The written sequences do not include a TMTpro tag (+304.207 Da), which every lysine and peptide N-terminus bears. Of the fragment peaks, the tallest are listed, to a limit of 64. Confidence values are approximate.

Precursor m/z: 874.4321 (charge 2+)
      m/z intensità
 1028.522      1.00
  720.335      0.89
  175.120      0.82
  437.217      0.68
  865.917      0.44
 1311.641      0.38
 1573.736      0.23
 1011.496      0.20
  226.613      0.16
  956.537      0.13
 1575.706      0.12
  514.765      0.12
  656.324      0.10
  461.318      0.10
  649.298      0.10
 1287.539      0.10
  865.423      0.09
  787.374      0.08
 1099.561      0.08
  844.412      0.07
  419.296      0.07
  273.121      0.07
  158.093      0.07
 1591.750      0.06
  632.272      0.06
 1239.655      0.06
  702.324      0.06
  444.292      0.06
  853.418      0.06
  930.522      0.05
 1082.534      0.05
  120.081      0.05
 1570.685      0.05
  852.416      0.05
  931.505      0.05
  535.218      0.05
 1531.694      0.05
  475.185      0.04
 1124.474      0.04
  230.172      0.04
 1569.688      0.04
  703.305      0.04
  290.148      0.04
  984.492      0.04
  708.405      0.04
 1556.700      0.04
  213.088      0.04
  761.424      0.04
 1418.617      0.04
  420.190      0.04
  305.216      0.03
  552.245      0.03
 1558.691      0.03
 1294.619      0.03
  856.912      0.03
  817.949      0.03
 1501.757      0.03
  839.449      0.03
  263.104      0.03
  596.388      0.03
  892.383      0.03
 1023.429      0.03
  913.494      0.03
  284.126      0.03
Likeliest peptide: RYTMGDAPDFDR (prob. 0.99)
Elemental formula: C69[13C]7H115N19[15N]2O24S
Error: +10.1 ppm
Explained intensity: 82%
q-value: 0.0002
Measured neutral mass: 1746.850 Da
Residues whose order the peaks leave open: none
Ion assignments: {"Imm-F": 120.081, "y_1-NH3": 158.093, "y_1": 175.120, "int(PD)": 213.088, "int(DF)": 263.104, "y_2-NH3": 273.121, "int(DAP)": 284.126, "y_2": 290.148, "tag ion": 305.216, "y_3-NH3": 420.190, "y_3": 437.217, "b_1": 461.318, "int(PDFD)": 475.185, "b_6²⁺": 514.765, "y_4-NH3": 535.218, "y_4": 552.245, "a_2": 596.388, "y_5-NH3": 632.272, "y_5": 649.298, "b_9²⁺": 656.324, "y_6-H2O": 702.324, "y_6-NH3": 703.305, "b_3-NH3": 708.405, "y_6": 720.335, "b_11²⁺": 787.374, "b_4-NH3": 839.449, "precursor-H2O²⁺": 865.423, "precursor-NH3²⁺": 865.917, "y_8": 892.383, "b_5": 913.494, "b_6-NH3": 1011.496, "y_9": 1023.429, "b_6": 1028.522, "b_7-NH3": 1082.534, "b_7": 1099.561, "y_10": 1124.474, "y_11": 1287.539, "b_9-NH3": 1294.619, "b_9": 1311.641, "b_11-NH3": 1556.700, "b_11": 1573.736}

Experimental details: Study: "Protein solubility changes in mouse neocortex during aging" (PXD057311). The sample was sourced from Mus musculus. Neocortex tissue fractions run on short gels, in-gel trypsin digestion, TMT 18-plex labelling, pooling, basic pH reverse phase fractionation, nano C18 LC-MS/MS (90 min gradient) in data-dependent HCD mode on an Orbitrap. The sample: run type: fraction series; material: neocortex; fraction: basic pH fraction 54. Digestion protease: trypsin. The spectra come from Orbitrap Exploris 480, and fragmentation was by HCD.